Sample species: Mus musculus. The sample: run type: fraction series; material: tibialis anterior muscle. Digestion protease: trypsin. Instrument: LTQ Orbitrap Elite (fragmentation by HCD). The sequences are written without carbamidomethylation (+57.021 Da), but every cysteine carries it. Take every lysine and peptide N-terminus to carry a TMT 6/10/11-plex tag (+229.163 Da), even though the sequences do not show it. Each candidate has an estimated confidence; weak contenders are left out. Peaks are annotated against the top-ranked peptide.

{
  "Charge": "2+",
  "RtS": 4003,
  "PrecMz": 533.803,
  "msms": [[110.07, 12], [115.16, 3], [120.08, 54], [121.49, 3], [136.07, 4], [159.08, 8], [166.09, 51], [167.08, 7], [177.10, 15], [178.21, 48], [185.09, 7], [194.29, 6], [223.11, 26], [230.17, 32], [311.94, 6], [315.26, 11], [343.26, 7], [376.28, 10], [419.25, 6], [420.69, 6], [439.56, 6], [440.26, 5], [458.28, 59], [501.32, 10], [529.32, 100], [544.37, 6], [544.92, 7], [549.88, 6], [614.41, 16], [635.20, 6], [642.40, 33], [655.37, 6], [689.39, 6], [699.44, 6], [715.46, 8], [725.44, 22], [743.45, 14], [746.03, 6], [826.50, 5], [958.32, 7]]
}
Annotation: b3+ = 529.32; b2+ = 458.28; imm(F) = 120.08; y1+ = 166.09; b4+ = 642.40; cleaved tag = 230.17; y2+ = 223.11; b5-H2O+ = 725.44; a4+ = 614.41; b5+ = 743.45; a1+ = 315.26; a3+ = 501.32; internal-TG = 159.08; a5+ = 715.46; b1+ = 343.26; b6-H2O+ = 826.50
Possible peptides: {"LDALTTGF": "99%"}
Mods: only the fixed ones
Explained intensity: 70%
Neutral mass: 1065.591 Da
Cleavage: one end was not made by the enzyme